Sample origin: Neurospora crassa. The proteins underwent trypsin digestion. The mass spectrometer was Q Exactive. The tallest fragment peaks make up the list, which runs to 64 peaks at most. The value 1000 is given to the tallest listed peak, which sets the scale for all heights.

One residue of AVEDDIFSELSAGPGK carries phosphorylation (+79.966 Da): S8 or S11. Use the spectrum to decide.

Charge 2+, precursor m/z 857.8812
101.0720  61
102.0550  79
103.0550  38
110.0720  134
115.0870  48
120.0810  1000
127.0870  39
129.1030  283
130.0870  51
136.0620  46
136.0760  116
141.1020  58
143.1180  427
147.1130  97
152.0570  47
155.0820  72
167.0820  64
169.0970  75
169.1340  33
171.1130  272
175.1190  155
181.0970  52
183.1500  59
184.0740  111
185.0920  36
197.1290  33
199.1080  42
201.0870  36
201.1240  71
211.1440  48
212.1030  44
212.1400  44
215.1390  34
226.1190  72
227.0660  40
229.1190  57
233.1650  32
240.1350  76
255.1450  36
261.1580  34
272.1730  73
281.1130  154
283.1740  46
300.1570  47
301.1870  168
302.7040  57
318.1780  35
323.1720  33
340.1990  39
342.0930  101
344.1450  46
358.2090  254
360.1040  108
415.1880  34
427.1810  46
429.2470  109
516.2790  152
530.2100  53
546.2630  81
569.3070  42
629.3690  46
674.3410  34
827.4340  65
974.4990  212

Ion(s) y6 at 516.2790 and y7 at 629.3690: match for S8, no match for S11. The peptide is AVEDDIFS[+79.9663]ELSAGPGK; the site is S8.

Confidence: 0.99
Peak assignments:
147.1130,y1
301.1870,y3
358.2090,y4
429.2470,y5
516.2790,y6
629.3690,y7
171.1130,b2
300.1570,b3
415.1880,b4
530.2100,b5
129.1030,y1-H2O
130.0870,y1-NH3
340.1990,y4-H2O
827.4340,y9-H3PO4
974.4990,y10-H3PO4
143.1180,a2
127.0870,internal GP-CO
155.0820,internal GP
201.1240,internal LS
212.1030,internal GPG
226.1190,internal AGP
229.1190,internal VE
233.1650,internal IF-CO
261.1580,internal IF
342.0930,internal EDD-H2O
344.1450,internal VED
360.1040,internal EDD
102.0550,immonium E
120.0810,immonium F